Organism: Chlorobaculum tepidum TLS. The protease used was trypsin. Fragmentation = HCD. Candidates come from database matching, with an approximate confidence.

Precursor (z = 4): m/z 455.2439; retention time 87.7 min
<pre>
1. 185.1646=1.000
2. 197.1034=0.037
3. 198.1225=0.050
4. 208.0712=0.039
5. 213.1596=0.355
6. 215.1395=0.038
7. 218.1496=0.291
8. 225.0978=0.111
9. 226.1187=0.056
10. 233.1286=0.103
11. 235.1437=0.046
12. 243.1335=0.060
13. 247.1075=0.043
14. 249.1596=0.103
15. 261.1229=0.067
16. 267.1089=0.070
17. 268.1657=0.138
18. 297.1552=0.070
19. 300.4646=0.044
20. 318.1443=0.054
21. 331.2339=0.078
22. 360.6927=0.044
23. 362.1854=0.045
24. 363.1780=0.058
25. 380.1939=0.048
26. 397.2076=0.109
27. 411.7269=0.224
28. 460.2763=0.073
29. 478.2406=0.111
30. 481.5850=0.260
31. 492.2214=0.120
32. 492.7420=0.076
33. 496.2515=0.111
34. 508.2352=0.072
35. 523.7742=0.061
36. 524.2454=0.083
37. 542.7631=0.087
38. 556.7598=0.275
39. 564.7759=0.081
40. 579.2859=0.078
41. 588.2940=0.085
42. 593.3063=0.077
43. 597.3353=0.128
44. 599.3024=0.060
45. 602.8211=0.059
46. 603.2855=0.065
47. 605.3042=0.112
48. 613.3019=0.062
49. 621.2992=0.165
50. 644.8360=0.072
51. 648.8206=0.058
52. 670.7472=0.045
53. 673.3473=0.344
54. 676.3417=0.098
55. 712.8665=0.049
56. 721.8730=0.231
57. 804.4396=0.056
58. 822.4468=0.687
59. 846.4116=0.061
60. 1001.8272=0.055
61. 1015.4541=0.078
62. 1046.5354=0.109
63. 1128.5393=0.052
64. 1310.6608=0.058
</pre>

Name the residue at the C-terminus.
Lysine [K].

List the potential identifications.
1) VIYPGLESHPQHELAK - 0.99

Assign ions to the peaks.
185.1646: a2
197.1034: internal SH-CO
198.1225: internal PQ-CO
213.1596: b2
215.1395: internal LE-CO
218.1496: y2
225.0978: internal SH
226.1187: internal PQ
233.1286: internal YP-CO
243.1335: internal LE
261.1229: internal YP
267.1089: internal HE
268.1657: internal PGL
318.1443: internal YPG
331.2339: y3
362.1854: internal HEL-H2O
363.1780: internal HPQ
380.1939: internal HEL
397.2076: internal PGLE
411.7269: y7(2+)
460.2763: y4
481.5850: y13(3+)
492.2214: internal PQHE
523.7742: y9(2+)
579.2859: y10-H2O(2+)
588.2940: y10(2+)
597.3353: y5
605.3042: internal PQHEL
621.2992: internal PGLESH
644.8360: y11(2+)
673.3473: y12(2+)
676.3417: internal PQHELA
712.8665: y13-H2O(2+)
721.8730: y13(2+)
804.4396: y7-H2O
822.4468: y7
1046.5354: y9